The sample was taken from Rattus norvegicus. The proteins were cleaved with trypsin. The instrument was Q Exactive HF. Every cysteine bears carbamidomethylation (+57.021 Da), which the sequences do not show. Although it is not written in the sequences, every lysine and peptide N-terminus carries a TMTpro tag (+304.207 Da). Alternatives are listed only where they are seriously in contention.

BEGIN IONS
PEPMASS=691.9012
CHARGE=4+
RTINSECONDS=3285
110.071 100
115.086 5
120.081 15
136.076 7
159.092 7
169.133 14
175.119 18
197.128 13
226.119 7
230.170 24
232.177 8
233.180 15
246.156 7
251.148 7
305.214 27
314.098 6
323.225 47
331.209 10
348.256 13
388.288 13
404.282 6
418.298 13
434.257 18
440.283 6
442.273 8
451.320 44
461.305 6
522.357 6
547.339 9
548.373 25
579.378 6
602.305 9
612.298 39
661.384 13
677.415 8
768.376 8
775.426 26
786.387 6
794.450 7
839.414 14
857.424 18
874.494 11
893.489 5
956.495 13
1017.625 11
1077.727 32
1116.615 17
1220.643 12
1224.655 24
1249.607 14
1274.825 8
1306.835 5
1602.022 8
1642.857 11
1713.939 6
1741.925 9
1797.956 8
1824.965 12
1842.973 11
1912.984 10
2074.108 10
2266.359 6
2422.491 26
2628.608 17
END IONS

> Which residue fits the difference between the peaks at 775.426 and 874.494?
Subtraction gives 99.068, which matches the residue mass of valine (V) (99.068).

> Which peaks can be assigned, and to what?
451.32: y1 +K; 548.37: y2 +P; 1077.73: y4 +PK; 1306.84: y6 +TQ; 1602.02: y9 +PVV; 434.26: b1 +E; 547.34: b2 +L; 661.38: b3 +N; 775.43: b4 +N; 874.49: b5 +V; 305.21: tag ion

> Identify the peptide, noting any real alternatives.
ELNNVCEPVVTQPKPK
Confidence: 0.99
Alternatives: none close